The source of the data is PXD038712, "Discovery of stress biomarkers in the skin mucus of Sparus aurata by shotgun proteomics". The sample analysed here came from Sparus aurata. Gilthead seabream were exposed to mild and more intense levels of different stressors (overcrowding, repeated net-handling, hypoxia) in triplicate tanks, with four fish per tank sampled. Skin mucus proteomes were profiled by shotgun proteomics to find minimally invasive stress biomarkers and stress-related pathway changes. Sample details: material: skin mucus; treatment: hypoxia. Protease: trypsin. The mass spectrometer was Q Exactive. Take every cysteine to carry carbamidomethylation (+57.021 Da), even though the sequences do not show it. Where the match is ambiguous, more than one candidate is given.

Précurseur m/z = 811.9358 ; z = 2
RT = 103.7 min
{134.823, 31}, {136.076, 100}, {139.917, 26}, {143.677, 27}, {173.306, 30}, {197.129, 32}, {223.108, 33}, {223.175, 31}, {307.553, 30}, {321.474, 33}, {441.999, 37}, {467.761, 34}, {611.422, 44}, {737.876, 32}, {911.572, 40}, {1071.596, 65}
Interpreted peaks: 611.422 (y5), 911.572 (y8), 1071.596 (y9), 136.076 (Imm-Y)
Peptide call: SSYTLCVNSPLIIR
Probability correct: 60%
Lower-ranked matches: none found